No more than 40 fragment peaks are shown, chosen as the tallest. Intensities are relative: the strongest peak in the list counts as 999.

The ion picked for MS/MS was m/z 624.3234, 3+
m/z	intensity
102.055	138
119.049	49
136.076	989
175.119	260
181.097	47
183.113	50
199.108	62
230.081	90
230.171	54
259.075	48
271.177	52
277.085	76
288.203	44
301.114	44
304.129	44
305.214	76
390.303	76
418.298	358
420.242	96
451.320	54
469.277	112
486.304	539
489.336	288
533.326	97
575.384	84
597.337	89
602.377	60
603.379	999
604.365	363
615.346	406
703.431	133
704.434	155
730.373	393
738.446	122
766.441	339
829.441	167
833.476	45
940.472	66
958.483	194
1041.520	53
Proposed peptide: [TMTpro]-LANYM[Oxidation]EVDEPTLR
How sure: 0.99
Mods: a TMTpro tag on the N-terminus and oxidation on M5
Calculated monoisotopic mass: 1869.9467 Da
Precursor mass error: +0.9 ppm
Fragment ions:
- Imm-E, 102.06
- Imm-Y, 136.08
- y1, 175.12
- int(PT-H2O), 181.10
- int(PT), 199.11
- int(M[Oxidation]E-H2O), 259.08
- y2-NH3, 271.18
- int(M[Oxidation]E), 277.09
- y2, 288.20
- cleaved tag, 305.21
- a1, 390.30
- b1, 418.30
- y4-NH3, 469.28
- y4, 486.30
- b2, 489.34
- a3, 575.38
- y5-H2O, 597.34
- b3, 603.38
- y5, 615.35
- y6, 730.37
- a4, 738.45
- b4, 766.44
- y7, 829.44
- y8-H2O, 940.47
- y8, 958.48
- y9-CH4SO, 1041.52

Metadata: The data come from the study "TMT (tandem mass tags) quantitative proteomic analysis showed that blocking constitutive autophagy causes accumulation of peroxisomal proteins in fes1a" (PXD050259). The sample was taken from Arabidopsis thaliana. Sample details: material: seedlings; medium: MS solid medium. Digest: trypsin. Peptides were fragmented with HCD and the spectra were recorded on Q Exactive HF.